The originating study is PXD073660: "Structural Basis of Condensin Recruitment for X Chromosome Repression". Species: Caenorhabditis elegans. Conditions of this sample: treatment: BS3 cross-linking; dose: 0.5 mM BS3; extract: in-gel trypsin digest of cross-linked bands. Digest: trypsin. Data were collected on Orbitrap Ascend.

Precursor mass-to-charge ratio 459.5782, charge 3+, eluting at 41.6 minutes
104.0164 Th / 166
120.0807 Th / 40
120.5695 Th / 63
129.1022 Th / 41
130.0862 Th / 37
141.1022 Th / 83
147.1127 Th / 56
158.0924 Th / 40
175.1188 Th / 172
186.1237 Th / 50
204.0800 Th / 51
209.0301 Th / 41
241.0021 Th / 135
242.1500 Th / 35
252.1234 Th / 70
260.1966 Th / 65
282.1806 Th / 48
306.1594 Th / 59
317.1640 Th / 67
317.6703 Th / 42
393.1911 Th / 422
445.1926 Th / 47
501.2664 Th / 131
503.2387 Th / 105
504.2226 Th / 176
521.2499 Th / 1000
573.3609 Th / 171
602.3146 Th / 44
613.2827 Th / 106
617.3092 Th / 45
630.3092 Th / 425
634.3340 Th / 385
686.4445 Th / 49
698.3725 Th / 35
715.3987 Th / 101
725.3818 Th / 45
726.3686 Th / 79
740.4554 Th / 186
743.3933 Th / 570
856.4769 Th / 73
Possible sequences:
1. K(+57.02)LSDELLQSMR | 0.45
2. (+57.02)-KLSDELLQSMR | 0.40
Positional isomers that this scan does not fully resolve.
Measured neutral mass: 1375.713 Da
Fragment annotation (first sequence):
- b2-H2O 2+, 141.1022
- y1-NH3, 158.0924
- y1, 175.1188
- int LQ, 242.1500
- y4-H2O 2+, 252.1234
- b2-NH3, 282.1806
- y2, 306.1594
- y5 2+, 317.6703
- y3, 393.1911
- int LSDE, 445.1926
- b4, 501.2664
- y4-H2O, 503.2387
- y4-NH3, 504.2226
- y4, 521.2499
- a5, 602.3146
- b5-NH3, 613.2827
- y5-NH3, 617.3092
- b5, 630.3092
- y5, 634.3340
- a6, 715.3987
- b6-H2O, 725.3818
- b6-NH3, 726.3686
- b6, 743.3933
- b7, 856.4769